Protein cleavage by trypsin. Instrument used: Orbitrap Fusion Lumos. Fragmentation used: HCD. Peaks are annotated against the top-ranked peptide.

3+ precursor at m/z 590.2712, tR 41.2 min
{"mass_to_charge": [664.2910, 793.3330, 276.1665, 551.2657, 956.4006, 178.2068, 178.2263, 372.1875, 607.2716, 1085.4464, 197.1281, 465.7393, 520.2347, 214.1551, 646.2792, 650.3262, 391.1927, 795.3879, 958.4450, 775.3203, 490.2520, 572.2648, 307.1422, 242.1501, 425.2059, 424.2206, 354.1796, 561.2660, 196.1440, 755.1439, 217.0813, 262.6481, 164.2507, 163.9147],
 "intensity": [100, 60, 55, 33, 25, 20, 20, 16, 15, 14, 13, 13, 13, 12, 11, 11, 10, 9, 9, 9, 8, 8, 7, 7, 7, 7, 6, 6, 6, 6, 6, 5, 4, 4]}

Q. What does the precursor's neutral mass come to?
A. Using (m/z − 1.00728) × 3, the mass is 1767.792 Da.

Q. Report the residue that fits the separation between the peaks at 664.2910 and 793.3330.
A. The distance between the peaks is 129.0420, which fits the residue mass of glutamate (E), 129.0426.

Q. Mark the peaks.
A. 276.1665 y2 +TR; 391.1927 y3 +D; 520.2347 y4 +E; 607.2716 y5 +S; 664.2910 y6 +G; 793.3330 y7 +E; 956.4006 y8 +Y; 1085.4464 y9 +E; 242.1501 b2 +QL; 646.2792 y6-H2O; 775.3203 y7-H2O; 424.2206 b4-H2O; 425.2059 b4-NH3; 795.3879 b6-H2O; 958.4450 b7-H2O; 214.1551 a2; 217.0813 internal SE; 354.1796 internal EK[GG]-H2O; 372.1875 internal EK[GG]; 572.2648 internal AEK[GG]E

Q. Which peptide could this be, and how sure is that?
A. QLAEK[GG]EYEGSEDTR
Assignment confidence: 99%
Other possibilities: none